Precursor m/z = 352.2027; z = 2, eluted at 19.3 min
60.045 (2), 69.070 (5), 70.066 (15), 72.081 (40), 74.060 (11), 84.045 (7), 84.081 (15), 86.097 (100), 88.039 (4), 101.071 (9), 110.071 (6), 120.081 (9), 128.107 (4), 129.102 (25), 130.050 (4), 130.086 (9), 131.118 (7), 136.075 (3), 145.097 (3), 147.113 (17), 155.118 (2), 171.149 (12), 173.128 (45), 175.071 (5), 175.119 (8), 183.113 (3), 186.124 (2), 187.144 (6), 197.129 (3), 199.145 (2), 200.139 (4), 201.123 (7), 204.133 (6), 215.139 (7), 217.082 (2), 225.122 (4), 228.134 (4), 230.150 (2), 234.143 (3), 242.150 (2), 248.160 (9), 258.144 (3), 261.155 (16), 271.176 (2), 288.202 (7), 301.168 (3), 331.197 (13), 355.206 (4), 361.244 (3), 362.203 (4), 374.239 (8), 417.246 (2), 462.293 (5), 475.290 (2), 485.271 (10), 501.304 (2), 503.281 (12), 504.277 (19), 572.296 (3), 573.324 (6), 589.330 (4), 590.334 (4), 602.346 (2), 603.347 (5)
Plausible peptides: {"TVELGGK": "99%"}
PTMs: none | Chemical formula: C30H54N8O11 | Monoisotopic mass: 702.3912 Da | Precursor error: -0.5 ppm | Intensity explained: 59% | Bond coverage: 6 of 6 | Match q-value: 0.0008 | Protein's organism: Mytilus edulis | Measured neutral mass: 702.391 Da | Residues whose order the peaks leave open: none
Fragment annotation: 86.097 is imm. L/I, 173.128 is a2, 72.081 is imm. V, 129.102 is y1-18, 147.113 is y1, 261.155 is y3, 84.081 is imm. K-17, 503.281 is y5, 74.060 is a1, 485.271 is y5-18, 130.086 is y1-17, 374.239 is y4, 201.123 is b2, 84.045 is imm. E-18, 204.133 is y2, 228.134 is int. LGG, 183.113 is b2-18, 602.346 is y6, 186.124 is y2-18

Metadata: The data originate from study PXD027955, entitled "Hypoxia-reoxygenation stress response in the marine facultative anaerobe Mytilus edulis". Derived from Mytilus edulis. Recorded for this sample: material: digestive gland mitochondria; extract: phosphoprotein enrichment; treatment: normoxic control. Proteolysis: trypsin. Acquired on Q Exactive.